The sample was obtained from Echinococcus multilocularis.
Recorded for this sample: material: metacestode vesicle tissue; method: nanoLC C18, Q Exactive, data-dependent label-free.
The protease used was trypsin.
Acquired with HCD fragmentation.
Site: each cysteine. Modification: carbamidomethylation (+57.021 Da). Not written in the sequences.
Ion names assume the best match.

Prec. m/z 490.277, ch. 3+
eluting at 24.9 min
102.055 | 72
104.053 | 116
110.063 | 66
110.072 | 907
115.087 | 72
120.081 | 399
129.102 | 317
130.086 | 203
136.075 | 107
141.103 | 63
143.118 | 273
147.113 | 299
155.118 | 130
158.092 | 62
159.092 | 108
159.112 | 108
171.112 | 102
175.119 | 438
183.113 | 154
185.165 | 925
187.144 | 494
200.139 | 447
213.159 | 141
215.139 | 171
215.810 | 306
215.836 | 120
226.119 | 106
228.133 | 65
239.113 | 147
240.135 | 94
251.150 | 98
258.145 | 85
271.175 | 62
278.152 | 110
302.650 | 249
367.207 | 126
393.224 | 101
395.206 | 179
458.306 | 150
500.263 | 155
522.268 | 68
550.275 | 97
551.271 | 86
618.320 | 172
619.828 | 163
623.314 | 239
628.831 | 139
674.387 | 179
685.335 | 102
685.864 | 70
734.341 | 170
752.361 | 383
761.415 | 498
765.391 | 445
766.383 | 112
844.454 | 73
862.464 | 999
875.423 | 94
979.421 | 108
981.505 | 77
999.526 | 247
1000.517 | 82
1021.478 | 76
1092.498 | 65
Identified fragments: 175.119: y1, 458.306: y4, 674.387: y6, 761.415: y7, 862.464: y8, 999.526: y9, 500.263: y9++, 628.831: y12++, 213.159: b2, 158.092: y1-NH3, 271.175: y2-NH3, 844.454: y8-H2O, 981.505: y9-H2O, 619.828: y12-H2O++, 185.165: a2, 240.135: int LGS-H2O, 258.145: int LGS, 395.206: int GSLH, 102.055: imm. E, 110.072: imm. H
Best candidate: VLGSLHTSSEAVLR
Est. probability: 0.99
Other possibilities: none
Molecular formula: C63H109N19O21; Taxon: Echinococcus multilocularis